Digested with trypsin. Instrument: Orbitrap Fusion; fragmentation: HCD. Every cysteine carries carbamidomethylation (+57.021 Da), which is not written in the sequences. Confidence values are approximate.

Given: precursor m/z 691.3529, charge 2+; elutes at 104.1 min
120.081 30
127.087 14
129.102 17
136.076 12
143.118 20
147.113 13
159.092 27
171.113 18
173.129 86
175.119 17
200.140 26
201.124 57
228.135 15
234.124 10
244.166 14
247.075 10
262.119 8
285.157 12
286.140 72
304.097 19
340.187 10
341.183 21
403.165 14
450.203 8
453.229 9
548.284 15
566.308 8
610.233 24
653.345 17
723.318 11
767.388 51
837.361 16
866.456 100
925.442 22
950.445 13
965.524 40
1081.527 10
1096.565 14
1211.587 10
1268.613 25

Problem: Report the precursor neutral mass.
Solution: Computed: 1380.691 Da. Method: (m/z − 1.00728) × 2.

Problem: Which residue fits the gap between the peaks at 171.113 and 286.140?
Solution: Difference 115.027, in line with aspartate (D) (residue mass 115.027).

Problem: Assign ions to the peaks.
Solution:
175.119 y1
453.229 y3
566.308 y4
653.345 y5
767.388 y6
866.456 y7
965.524 y8
1096.565 y9
1211.587 y10
1268.613 y11
171.113 b2
286.140 b3
143.118 a2
173.129 internal-SL-CO
201.124 internal-SL
247.075 internal-DM
304.097 internal-GDM
403.165 internal-GDMV
120.081 immonium F

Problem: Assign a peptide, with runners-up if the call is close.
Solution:
#1 IGDMVVNSLMFR (confidence 0.99)

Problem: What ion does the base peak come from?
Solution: m/z 866.456 is due to y7, that is, the last 7 residues (VNSLMFR), charge 1+.

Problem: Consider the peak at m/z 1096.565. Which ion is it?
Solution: The peak at m/z 1096.565 is y9: the last 9 residues (MVVNSLMFR), charge 1+.

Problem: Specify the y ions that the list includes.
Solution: y1, y3, y4, y5, y6, y7, y8, y9, y10 and y11.